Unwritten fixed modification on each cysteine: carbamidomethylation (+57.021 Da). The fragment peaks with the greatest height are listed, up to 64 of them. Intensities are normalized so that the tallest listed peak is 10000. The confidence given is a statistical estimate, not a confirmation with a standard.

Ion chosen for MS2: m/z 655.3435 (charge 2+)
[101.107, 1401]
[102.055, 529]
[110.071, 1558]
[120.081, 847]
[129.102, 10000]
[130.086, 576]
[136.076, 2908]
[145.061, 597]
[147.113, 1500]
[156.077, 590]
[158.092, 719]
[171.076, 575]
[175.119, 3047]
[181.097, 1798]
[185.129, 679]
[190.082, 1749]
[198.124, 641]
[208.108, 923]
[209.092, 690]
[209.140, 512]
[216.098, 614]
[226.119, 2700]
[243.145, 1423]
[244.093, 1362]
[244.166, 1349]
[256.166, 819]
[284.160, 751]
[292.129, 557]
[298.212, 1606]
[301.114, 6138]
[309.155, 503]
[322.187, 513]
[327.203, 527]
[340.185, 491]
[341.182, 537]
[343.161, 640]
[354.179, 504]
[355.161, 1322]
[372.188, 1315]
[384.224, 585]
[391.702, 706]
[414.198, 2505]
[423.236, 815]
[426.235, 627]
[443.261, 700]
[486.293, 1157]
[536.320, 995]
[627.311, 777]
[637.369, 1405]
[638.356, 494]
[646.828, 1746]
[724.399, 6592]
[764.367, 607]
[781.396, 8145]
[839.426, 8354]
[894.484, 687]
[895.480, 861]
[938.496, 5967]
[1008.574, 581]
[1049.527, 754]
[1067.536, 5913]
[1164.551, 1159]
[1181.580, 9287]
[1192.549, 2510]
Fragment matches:
* 175.12 = y1 +R
* 322.19 = y2 +F
* 423.24 = y3 +T
* 536.32 = y4 +L
* 637.37 = y5 +T
* 724.40 = y6 +S
* 839.43 = y7 +D
* 938.50 = y8 +V
* 1067.54 = y9 +E
* 1181.58 = y10 +N
* 243.15 = b2 +KN
* 372.19 = b3 +E
* 158.09 = y1-NH3
* 1049.53 = y9-H2O
* 1164.55 = y10-NH3
* 226.12 = b2-NH3
* 354.18 = b3-H2O
* 355.16 = b3-NH3
* 101.11 = a1
* 646.83 = parent-NH3^2
* 216.10 = internal NE-CO
* 244.09 = internal NE
* 343.16 = internal NEV
* 102.06 = E immonium
* 120.08 = F immonium
Candidates:
1) KNEVDSTLTFR: secure
Mass error: +3.9 ppm
Explained intensity: 50%
Cleavages seen: 10 of 10
Organism: Homo sapiens
Neutral mass: 1308.672 Da
Order taken from the database: none

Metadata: Species: Homo sapiens. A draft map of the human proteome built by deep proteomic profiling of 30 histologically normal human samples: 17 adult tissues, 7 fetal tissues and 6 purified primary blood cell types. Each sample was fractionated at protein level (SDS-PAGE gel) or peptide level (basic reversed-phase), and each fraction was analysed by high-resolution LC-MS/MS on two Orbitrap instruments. The sample: clinical group: histologically normal; time: adult; material: lung; extract: basic reversed-phase peptide fractionation; method: basic reversed-phase fractionation, LTQ Orbitrap Velos; fraction: 14. These are HCD spectra.